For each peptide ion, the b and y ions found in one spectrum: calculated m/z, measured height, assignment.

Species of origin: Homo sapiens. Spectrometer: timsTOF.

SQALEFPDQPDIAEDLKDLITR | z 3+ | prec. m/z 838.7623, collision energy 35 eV
(287.1350, 55) b3;(400.2191, 27) b4;(487.2875, 100) y8(2+);(529.2617, 36) b5;(676.3301, 61) b6;
(749.9092, 38) y13(2+);(813.9385, 70) y14(2+);(871.4520, 47) y15(2+);(919.9783, 39) y16(2+);(973.5677, 51) y8;
(993.5126, 36) y17(2+);(1058.0338, 42) y18(2+);(1114.5759, 26) y19(2+);(1150.0945, 48) y20(2+);(1173.6473, 6) y10

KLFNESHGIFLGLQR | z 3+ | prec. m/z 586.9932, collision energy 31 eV
(303.1775, 44) y2;(416.2616, 48) y3;(428.7192, 36) b7(2+);(457.2299, 100) b8(2+);(473.2831, 11) y4;
(513.7720, 28) b9(2+);(520.8036, 66) y9(2+);(564.3196, 29) y10(2+);(586.3671, 87) y5;(587.3062, 37) b10(2+);
(628.8409, 45) y11(2+);(685.8624, 42) y12(2+);(719.3723, 37) b6;(733.4355, 90) y6;(759.3966, 37) y13(2+);
(815.9387, 48) y14(2+);(846.5196, 23) y7;(856.4312, 22) b7;(903.5411, 28) y8;(1026.5367, 13) b9;
(1040.6000, 11) y9;(1127.6320, 37) y10;(1173.6051, 32) b10

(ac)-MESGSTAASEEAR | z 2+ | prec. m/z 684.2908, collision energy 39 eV
(303.1009, 35) b2;(375.1987, 25) y3;(390.1329, 26) b3;(447.1544, 33) b4;(504.2412, 18) y4;
(591.2733, 39) y5;(662.3104, 44) y6;(733.3475, 43) y7;(834.3952, 43) y8;(921.4272, 100) y9;
(978.4487, 24) y10;(1065.4807, 20) y11;(1194.5233, 23) y12

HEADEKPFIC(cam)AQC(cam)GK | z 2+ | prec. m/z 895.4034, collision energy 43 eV
(453.1729, 72) b4;(582.2155, 55) b5;(710.3104, 97) b6;(723.2913, 53) y6;(836.3753, 43) y7;
(1080.4965, 100) y9;(1452.6610, 59) y12

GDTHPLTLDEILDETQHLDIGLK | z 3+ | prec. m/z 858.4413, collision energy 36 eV
(411.1623, 63) b4;(430.3024, 9) y4;(462.2691, 60) y8(2+);(540.2538, 60) b10(2+);(545.3293, 53) y5;
(577.3142, 77) y10(2+);(596.7958, 100) b11(2+);(658.4134, 38) y6;(747.9117, 93) y13(2+);(795.4723, 57) y7;
(923.5309, 64) y8;(1024.5786, 49) y9;(1072.5107, 73) b19(2+);(1079.5004, 47) b10;(1082.0808, 52) y19(2+);
(1153.6212, 19) y10;(1192.5845, 63) b11;(1268.6481, 57) y11

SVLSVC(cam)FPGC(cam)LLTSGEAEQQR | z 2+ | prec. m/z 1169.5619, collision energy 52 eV
(431.2361, 65) y3;(631.3158, 100) y5;(646.3229, 60) b6;(793.3913, 43) b7;(904.4119, 83) y8;
(947.4655, 19) b9;(1005.4596, 45) y9;(1220.5802, 33) b11;(1231.6277, 47) y11;(1545.7325, 32) y14

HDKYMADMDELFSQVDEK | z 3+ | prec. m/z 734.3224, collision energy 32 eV
(373.6682, 69) b6(2+);(391.1823, 29) y3;(490.2508, 32) y4;(496.7019, 35) b8(2+);(544.2514, 23) b4;
(554.2153, 51) b9(2+);(618.3093, 47) y5;(618.7366, 100) b10(2+);(675.2787, 63) b11(2+);(675.2919, 56) b5;
(705.3414, 71) y6;(728.3190, 80) y12(2+);(746.3290, 31) b6;(748.8129, 62) b12(2+);(852.4098, 36) y7;
(905.8924, 33) b15(2+);(965.4938, 52) y8;(1094.5364, 42) y9;(1107.4233, 30) b9;(1209.5634, 14) y10;
(1236.4659, 26) b10;(1340.6039, 25) y11

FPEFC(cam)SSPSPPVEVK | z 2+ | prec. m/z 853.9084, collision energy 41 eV
(245.1284, 100) b2;(246.1812, 34) y2;(521.2394, 57) b4;(571.3450, 35) y5;(668.3978, 63) y6;
(681.2701, 36) b5;(755.4298, 47) y7;(852.4825, 48) y8;(855.3342, 38) b7;(1039.4189, 22) b9;
(1186.5773, 60) y11